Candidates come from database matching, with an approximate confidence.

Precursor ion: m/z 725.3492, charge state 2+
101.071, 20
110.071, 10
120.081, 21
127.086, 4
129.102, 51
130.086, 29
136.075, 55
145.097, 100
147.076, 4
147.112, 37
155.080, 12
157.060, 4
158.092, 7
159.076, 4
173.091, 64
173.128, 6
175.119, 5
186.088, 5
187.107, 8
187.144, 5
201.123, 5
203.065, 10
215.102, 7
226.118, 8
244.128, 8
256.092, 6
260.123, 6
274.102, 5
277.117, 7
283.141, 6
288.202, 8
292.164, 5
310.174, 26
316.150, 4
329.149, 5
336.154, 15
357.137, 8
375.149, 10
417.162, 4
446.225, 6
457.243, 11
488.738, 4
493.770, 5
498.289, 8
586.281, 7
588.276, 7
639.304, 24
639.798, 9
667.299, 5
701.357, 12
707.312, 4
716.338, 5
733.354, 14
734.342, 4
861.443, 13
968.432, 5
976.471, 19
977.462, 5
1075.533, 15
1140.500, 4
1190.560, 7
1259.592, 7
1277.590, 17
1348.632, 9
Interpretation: no reliable match
Neutral mass: 1448.684 Da

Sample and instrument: Organism of origin: Saccharomycopsis capsularis. Sample conditions: strain: NRRL Y-17639; genotype: tRNA-Leu(CAG) deletion; material: cells; medium: YPD agar; time: 3 days vegetative growth. Digested with trypsin. Instrument = Q Exactive. These are deconvoluted peaks, so an ion of higher charge, the precursor included, can appear at its 1+ m/z.